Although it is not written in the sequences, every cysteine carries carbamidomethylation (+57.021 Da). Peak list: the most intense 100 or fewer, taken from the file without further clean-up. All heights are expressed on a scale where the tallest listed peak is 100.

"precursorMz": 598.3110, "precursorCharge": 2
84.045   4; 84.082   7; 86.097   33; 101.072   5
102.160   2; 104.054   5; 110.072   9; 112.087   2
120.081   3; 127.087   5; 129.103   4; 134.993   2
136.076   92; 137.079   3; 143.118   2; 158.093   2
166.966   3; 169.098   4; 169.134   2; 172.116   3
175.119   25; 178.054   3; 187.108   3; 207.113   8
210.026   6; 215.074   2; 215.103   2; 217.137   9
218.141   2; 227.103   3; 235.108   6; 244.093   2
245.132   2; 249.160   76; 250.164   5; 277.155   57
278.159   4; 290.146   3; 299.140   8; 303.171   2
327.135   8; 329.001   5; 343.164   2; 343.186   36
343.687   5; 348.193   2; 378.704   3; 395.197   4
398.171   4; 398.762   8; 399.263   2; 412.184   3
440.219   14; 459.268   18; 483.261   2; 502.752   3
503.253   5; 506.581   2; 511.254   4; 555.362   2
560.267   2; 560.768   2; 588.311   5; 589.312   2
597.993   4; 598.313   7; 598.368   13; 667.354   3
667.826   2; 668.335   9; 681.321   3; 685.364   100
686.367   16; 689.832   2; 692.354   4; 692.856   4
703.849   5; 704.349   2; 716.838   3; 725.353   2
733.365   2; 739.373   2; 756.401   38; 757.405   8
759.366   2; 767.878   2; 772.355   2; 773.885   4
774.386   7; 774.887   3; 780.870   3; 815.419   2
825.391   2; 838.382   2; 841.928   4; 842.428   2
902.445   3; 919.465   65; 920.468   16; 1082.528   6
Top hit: LYYAPEGQVR
Confidence in the match: very strong, 99%
Error: +3.4 ppm | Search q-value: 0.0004 | Organism: Candidatus Nitrospira | Order not fixed by the main ion series: G7-V9
Assignments: 84.05 [E-H2O immonium], 86.10 [L/I immonium], 101.07 [Q immonium], 112.09 [R-NH3 immonium], 136.08 [Y immonium], 137.08 [Y immonium iso1], 158.09 [y1-NH3], 169.10 [int. AP], 175.12 [y1], 207.11 [int. YA-CO], 227.10 [int. PE], 235.11 [int. YA], 249.16 [a2], 250.16 [a2 iso1], 277.16 [b2], 278.16 [b2 iso1], 299.14 [int. YY-CO], 327.14 [int. YY], 343.19 [y6++], 343.69 [y6++ iso1], 378.70 [y7++], 398.17 [int. YYA], 412.18 [int. PEGQ], 440.22 [b3], 459.27 [y4], 483.26 [a4], 511.25 [b4], 588.31 [y5], 589.31 [y5 iso1], 598.31 [precursor++], 667.35 [y6-H2O], 668.34 [y6-NH3], 685.36 [y6], 686.37 [y6 iso1], 739.37 [y7-NH3], 756.40 [y7], 757.41 [y7 iso1], 902.45 [y8-NH3], 919.47 [y8], 920.47 [y8 iso1], 1082.53 [y9]

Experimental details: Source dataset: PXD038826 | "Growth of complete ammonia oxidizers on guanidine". organism=Candidatus Nitrospira inopinata. Proteolysis: trypsin. Acquisition: HCD on Q Exactive HF.